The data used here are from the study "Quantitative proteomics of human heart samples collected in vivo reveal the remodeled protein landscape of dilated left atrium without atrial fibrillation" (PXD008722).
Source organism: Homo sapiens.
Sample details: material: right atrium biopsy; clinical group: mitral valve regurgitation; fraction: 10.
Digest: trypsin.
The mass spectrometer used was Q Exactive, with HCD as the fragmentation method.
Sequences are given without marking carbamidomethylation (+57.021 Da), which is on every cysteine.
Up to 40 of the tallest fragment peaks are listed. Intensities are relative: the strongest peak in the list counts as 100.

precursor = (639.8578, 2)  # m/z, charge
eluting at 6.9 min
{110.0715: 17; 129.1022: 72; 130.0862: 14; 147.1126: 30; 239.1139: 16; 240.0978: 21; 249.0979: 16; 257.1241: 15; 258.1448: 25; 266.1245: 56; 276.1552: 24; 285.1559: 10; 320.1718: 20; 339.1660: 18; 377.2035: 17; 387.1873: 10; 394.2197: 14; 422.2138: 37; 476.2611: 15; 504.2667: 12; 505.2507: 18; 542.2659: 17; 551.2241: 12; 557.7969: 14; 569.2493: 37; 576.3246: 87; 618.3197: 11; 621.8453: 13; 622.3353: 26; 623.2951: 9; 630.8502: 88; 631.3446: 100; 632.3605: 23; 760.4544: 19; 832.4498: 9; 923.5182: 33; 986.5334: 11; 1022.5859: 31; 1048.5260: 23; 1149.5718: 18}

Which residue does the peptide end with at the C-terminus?
K, lysine.

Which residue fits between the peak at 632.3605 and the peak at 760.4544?
The difference is 128.0939, which corresponds to lysine (K), residue mass 128.0950.

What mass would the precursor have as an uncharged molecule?
Neutral mass = 2 × (m/z − 1.00728) = 1277.701 Da.

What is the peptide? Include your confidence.
QQVYKKVEEK
Estimated confidence: 99%

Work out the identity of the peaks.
{"y1": 147.11, "y2": 276.16, "y4": 504.27, "y5": 632.36, "y6": 760.45, "y7": 923.52, "y8": 1022.59, "b2": 257.12, "y1-H2O": 129.10, "y1-NH3": 130.09, "y2-H2O": 258.14, "y3-H2O": 387.19, "b2-H2O": 239.11, "b2-NH3": 240.10, "b3-NH3": 339.17, "b8-NH3": 986.53, "b9-H2O 2+": 557.80, "p-H2O 2+": 630.85, "p-NH3 2+": 631.34}
Probably mixed in: KTSETLSQAGQK (2+, m/z 639.34): y6 618.32, y8 832.45, y10 1048.53, y11 1149.57